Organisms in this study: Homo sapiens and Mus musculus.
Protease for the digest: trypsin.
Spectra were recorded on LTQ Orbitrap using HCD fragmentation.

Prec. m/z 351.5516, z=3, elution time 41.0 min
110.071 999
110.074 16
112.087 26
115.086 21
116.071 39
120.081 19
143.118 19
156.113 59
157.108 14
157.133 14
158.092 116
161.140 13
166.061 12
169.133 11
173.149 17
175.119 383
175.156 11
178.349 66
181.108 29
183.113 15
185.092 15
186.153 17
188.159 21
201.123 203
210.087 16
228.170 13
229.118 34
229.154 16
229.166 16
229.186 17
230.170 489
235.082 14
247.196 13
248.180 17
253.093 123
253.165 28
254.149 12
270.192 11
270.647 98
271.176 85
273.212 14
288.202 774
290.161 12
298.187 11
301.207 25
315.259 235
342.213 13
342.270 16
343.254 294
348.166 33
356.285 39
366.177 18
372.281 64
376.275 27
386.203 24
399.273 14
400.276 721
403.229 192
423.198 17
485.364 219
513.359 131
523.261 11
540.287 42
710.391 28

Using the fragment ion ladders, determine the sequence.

Given a precursor m/z of 351.5516 and a charge of 3+, the neutral mass equals 1051.633 Da.

Reading the y ions from the C-terminus, with water plus a proton (19.018) as the start:
y1 175.119: +156.101 = R
y2 288.202: +113.083 = L/I
y3 403.229: +115.027 = D
y4 540.287: +137.058 = H
y6 710.391: +170.104 = a gap consistent with A + V, or G + L/I
Remainder from the last y ion to MH+: 342.25 = L/I with the terminal +229.16

The b series is read from the N-terminus and starts from a proton (1.007):
b1 343.254: +342.247 = L/I with the terminal +229.16
b2 400.276: +57.022 = G
b3 513.359: +113.083 = L/I

(tmt)-IGLHDLR, calculated mass 1051.634 Da, is the peptide that was matched. Caveat: nothing in these steps tells L from I.

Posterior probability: 0.99
Ion assignments: y1 = 175.119; y2 = 288.202; y3 = 403.229; y4 = 540.287; y4^2+ = 270.647; y6 = 710.391; b1 = 343.254; b2 = 400.276; b3 = 513.359; y1-H2O = 157.108; y1-NH3 = 158.092; y2-H2O = 270.192; y2-NH3 = 271.176; y3-NH3 = 386.203; y4-NH3 = 523.261; a1 = 315.259; a2 = 372.281; a3 = 485.364; int(DL-CO) = 201.123; int(DL) = 229.118; int(HD) = 253.093; int(LHD) = 366.177; int(GLHD) = 423.198; Imm-H = 110.071; Imm-R-NH3 = 112.087; cleaved tag = 230.170